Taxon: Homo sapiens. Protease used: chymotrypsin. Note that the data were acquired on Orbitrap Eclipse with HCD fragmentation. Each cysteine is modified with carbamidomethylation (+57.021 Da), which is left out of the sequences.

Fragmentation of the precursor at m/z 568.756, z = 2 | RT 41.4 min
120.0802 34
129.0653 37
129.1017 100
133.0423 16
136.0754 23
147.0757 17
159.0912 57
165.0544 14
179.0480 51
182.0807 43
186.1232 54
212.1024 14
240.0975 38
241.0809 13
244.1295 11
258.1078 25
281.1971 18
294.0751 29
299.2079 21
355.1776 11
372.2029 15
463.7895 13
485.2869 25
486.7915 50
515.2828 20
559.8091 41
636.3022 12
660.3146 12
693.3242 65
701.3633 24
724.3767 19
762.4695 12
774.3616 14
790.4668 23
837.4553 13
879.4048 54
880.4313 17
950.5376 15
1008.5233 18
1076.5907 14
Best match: EQWGKLTDC
Confidence: 0.99
Mods: only the fixed ones
Elemental formula: C48H73N13O17S
Bond coverage: 5 of 8
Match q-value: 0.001
Protein match: Heterogeneous nuclear ribonucleoproteins A2/B1 (HNRNPA2B1, P22626)
Residues the ladder does not order: E1-Q2, K5-T7
Peaks accounted for: Imm-C(cam) (133.0423) | Imm-W (159.0912) | y(1) (179.0480) | b(2)-H2O (240.0975) | b(2)-NH3 (241.0809) | b(2) (258.1078) | y(2) (294.0751) | internal-GKL (299.2079) | internal-WGK (372.2029) | internal-WGKL (485.2869) | y(5) (636.3022) | y(6) (693.3242) | b(6)-H2O (724.3767) | y(7) (879.4048)